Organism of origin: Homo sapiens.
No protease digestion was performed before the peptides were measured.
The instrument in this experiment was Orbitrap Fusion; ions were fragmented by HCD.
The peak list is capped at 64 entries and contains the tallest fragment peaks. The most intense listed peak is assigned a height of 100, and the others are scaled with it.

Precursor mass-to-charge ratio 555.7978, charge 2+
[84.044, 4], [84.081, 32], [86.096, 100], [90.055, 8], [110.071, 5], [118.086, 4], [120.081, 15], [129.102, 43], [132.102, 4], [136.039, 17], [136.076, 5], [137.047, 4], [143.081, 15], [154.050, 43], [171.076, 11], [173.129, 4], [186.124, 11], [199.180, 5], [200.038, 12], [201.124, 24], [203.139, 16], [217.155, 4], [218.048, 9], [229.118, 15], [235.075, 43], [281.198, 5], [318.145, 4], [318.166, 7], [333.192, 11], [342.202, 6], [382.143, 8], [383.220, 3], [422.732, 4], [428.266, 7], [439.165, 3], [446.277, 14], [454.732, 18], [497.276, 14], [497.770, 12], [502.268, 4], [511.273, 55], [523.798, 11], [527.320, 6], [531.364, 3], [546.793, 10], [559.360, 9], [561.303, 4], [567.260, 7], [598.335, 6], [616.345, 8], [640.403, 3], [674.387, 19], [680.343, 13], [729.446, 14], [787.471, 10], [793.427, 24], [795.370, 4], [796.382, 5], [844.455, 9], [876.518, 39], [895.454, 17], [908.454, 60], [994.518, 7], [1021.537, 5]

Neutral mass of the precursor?
Computed: 1109.581 Da. Method: (m/z − 1.00728) × 2.

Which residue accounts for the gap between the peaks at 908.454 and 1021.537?
Gap of 113.083 observed, consistent with residue mass 113.084 for leucine or isoleucine (L/I).

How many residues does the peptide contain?
A total of 10 residues.

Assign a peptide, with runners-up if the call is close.
SM(ox)FGKLIDLA
Reliability: 99%
Close rivals: n/a

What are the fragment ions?
- immonium K-NH3, 84.081
- immonium L/I, 86.096
- y_1+, 90.055
- immonium F, 120.081
- b_2-CH4SO+, 171.076
- int. GK, 186.124
- int. ID-CO, 201.124
- y_2+, 203.139
- int. ID, 229.118
- b_2+, 235.075
- b_3-CH4SO+, 318.145
- y_3+, 318.166
- int. FGK, 333.192
- int. LID, 342.202
- b_3+, 382.143
- b_4+, 439.165
- int. FGKL, 446.277
- b_8++, 454.732
- b_9-H2O++, 502.268
- b_9++, 511.273
- parent-CH4SO++, 523.798
- parent-H2O++, 546.793
- b_5+, 567.260
- b_6-CH4SO+, 616.345
- b_6+, 680.343
- y_7+, 729.446
- b_7+, 793.427
- b_8-CH4SO+, 844.455
- y_8+, 876.518
- b_8+, 908.454
- b_9+, 1021.537

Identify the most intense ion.
m/z 86.096 is immonium L/I: the immonium ion of leucine or isoleucine.

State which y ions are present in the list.
y1, y2, y3, y7 and y8.

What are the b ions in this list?
b2, b3, b4, b5, b6, b7, b8 and b9.